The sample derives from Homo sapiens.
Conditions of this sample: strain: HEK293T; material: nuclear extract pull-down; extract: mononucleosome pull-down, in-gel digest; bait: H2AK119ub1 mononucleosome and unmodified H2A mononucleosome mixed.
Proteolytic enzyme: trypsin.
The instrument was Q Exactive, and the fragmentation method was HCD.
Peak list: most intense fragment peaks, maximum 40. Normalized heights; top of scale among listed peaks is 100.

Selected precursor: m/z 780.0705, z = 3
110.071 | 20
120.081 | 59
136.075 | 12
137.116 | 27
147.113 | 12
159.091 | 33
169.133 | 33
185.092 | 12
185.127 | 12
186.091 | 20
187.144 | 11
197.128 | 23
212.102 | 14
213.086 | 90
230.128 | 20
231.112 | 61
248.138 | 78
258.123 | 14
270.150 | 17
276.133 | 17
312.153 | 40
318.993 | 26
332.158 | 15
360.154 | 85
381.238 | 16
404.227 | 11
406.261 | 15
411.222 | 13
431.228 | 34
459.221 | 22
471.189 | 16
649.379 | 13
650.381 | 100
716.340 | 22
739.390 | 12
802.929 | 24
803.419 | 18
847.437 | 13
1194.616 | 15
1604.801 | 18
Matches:
1. QFPDFVPVDVNTDTIPFK[Label:13C(6)15N(2)]DK[Label:13C(6)15N(2)] (fairly high, 90%)
Chemical formula: C96[13C]12H160N20[15N]4O33
Monoisotopic mass: 2337.1864 Da
Mass error: +1.4 ppm
Explained intensity: 52%
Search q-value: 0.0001
Protein: ATP-dependent RNA helicase DDX55 (DDX55, Q8NHQ9)
Position in protein: 470-489
Organism: Homo sapiens
Precursor neutral mass: 2337.190 Da
Order taken from the database: Q1-F2, P3-V6, P7-V10, N11-I15, P16-F17, D19-K20
Interpreted peaks: 270.150 y2; 406.261 y3; 650.381 y5; 1194.616 y10; 802.929 y14²⁺; 276.133 b2; 137.116 y1-H2O; 258.123 b2-H2O; 471.189 b4-NH3; 716.340 b6-H2O; 248.138 a2; 312.153 internal PVD; 360.154 internal FPD; 381.238 internal PFK[Label:13C(6)15N(2)]; 411.222 internal VPVD; 459.221 internal PDFV; 120.081 imm. F